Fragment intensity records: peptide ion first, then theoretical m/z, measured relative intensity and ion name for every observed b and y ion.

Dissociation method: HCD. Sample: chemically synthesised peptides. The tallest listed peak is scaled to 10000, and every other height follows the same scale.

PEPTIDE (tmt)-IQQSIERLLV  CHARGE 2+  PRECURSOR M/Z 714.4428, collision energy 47
-----
231.170 Th / 4299 = y2;
343.254 Th / 9600 = b1;
344.254 Th / 1100 = y3;
471.313 Th / 8301 = b2;
500.355 Th / 3899 = y4;
542.819 Th / 1700 = b7++;
599.371 Th / 7500 = b3;
629.398 Th / 900 = y5;
686.403 Th / 10000 = b4;
742.482 Th / 900 = y6;
799.488 Th / 3601 = b5;
829.514 Th / 1400 = y7;
928.530 Th / 3000 = b6;
957.573 Th / 800 = y8;
1085.631 Th / 2200 = y9
-----

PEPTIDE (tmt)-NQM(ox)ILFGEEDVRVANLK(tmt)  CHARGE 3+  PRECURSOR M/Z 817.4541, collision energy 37
-----
344.213 Th / 2400 = b1;
376.276 Th / 3101 = y1;
387.258 Th / 400 = y5++;
465.308 Th / 400 = y6++;
472.272 Th / 2300 = b2;
489.360 Th / 1000 = y2;
514.843 Th / 10000 = y7++;
572.356 Th / 500 = y8++;
603.403 Th / 700 = y3;
619.307 Th / 600 = b3;
636.877 Th / 400 = y9++;
674.440 Th / 1899 = y4;
729.909 Th / 400 = y11++;
732.391 Th / 600 = b4;
773.508 Th / 1400 = y5;
803.444 Th / 800 = y12++;
845.475 Th / 500 = b5;
859.986 Th / 400 = y13++;
916.528 Th / 600 = y14++;
992.544 Th / 300 = b6;
1028.678 Th / 900 = y7;
1605.880 Th / 700 = y12
-----

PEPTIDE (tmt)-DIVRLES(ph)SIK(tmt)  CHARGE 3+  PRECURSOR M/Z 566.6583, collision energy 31
-----
245.184 Th / 200 = y2++;
345.197 Th / 2900 = b1;
357.229 Th / 6099 = b4++;
376.276 Th / 10000 = y1;
413.771 Th / 800 = b5++;
458.281 Th / 2900 = b2;
478.292 Th / 7100 = b6++;
489.360 Th / 2900 = y2;
557.350 Th / 2800 = b3;
571.313 Th / 200 = y7++;
576.392 Th / 5698 = y3;
620.847 Th / 300 = y8++
-----

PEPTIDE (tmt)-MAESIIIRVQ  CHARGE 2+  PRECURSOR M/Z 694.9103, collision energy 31
-----
147.076 Th / 1700 = y1;
246.145 Th / 1400 = y2;
361.211 Th / 3799 = b1;
402.246 Th / 800 = y3;
432.248 Th / 1899 = b2;
515.330 Th / 800 = y4;
561.290 Th / 3701 = b3;
572.341 Th / 10000 = b8++;
621.876 Th / 5098 = b9++;
628.414 Th / 1500 = y5;
648.322 Th / 2300 = b4;
741.498 Th / 1100 = y6;
761.406 Th / 6299 = b5;
828.530 Th / 4399 = y7;
874.491 Th / 6401 = b6;
957.573 Th / 2300 = y8;
987.575 Th / 1899 = b7;
1028.610 Th / 6802 = y9
-----

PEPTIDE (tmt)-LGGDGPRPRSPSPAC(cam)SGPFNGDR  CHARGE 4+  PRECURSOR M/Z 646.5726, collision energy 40
-----
175.119 Th / 4600 = y1;
343.254 Th / 900 = b1;
347.167 Th / 600 = y3;
353.169 Th / 1000 = y6++;
379.223 Th / 500 = b9+++;
381.680 Th / 200 = y7++;
400.276 Th / 300 = b2;
408.233 Th / 200 = b10+++;
441.753 Th / 300 = b7++;
457.297 Th / 500 = b3;
461.210 Th / 1100 = y4;
469.595 Th / 500 = b12+++;
490.280 Th / 100 = b8++;
505.211 Th / 200 = y9++;
525.625 Th / 400 = b14+++;
572.324 Th / 10000 = b4;
578.968 Th / 500 = b15+++;
589.256 Th / 200 = y11++;
607.979 Th / 300 = b16+++;
608.279 Th / 1500 = y5;
626.986 Th / 1500 = b17+++;
629.346 Th / 600 = b5;
659.337 Th / 300 = b18+++;
671.322 Th / 8701 = y19+++;
705.331 Th / 2200 = y6;
708.360 Th / 300 = b19+++;
746.374 Th / 300 = b20+++;
752.415 Th / 200 = b13++;
762.353 Th / 2900 = y7;
787.934 Th / 200 = b14++;
803.724 Th / 1000 = b22+++;
849.385 Th / 3000 = y8;
851.392 Th / 1300 = y16++;
911.465 Th / 200 = b16++;
939.976 Th / 200 = b17++;
1009.416 Th / 2200 = y9;
1080.453 Th / 1100 = y10;
1177.505 Th / 1100 = y11;
1264.537 Th / 200 = y12;
1361.590 Th / 300 = y13
-----

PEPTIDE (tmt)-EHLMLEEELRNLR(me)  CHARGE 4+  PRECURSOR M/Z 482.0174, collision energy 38
-----
189.135 Th / 1500 = y1;
248.639 Th / 2300 = b2++;
302.219 Th / 300 = y2;
305.182 Th / 1400 = b3++;
343.227 Th / 2400 = y5++;
359.213 Th / 3999 = b1;
370.702 Th / 600 = b4++;
407.748 Th / 800 = y6++;
416.262 Th / 700 = y3;
427.244 Th / 200 = b5++;
472.270 Th / 1600 = y7++;
491.765 Th / 200 = b6++;
496.272 Th / 10000 = b2;
536.791 Th / 2600 = y8++;
593.333 Th / 6201 = y9++;
609.356 Th / 1500 = b3;
658.853 Th / 5601 = y10++;
715.395 Th / 700 = y11++;
740.396 Th / 400 = b4
-----

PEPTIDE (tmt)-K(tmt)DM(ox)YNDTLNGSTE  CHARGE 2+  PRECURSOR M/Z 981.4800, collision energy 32
-----
148.060 Th / 816 = y1;
249.108 Th / 2959 = y2;
336.140 Th / 408 = y3;
393.162 Th / 204 = y4;
507.205 Th / 919 = y5;
587.428 Th / 1531 = b1;
620.289 Th / 510 = y6;
621.315 Th / 10000 = b6++;
671.839 Th / 6328 = b7++;
702.455 Th / 4695 = b2;
721.336 Th / 306 = y7;
728.381 Th / 4285 = b8++;
785.403 Th / 5610 = b9++;
813.914 Th / 3774 = b10++;
857.430 Th / 2654 = b11++;
907.953 Th / 816 = b12++;
1126.597 Th / 408 = b5;
1241.624 Th / 1021 = b6;
1342.671 Th / 714 = b7;
1455.755 Th / 510 = b8
-----

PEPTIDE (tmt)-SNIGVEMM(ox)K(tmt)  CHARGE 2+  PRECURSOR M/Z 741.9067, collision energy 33
-----
317.202 Th / 6001 = b1;
376.276 Th / 6001 = y1;
431.245 Th / 10000 = b2;
544.329 Th / 7998 = b3;
601.351 Th / 6001 = b4;
700.419 Th / 6001 = b5;
829.462 Th / 6001 = b6;
939.484 Th / 2000 = y6;
960.502 Th / 2000 = b7
-----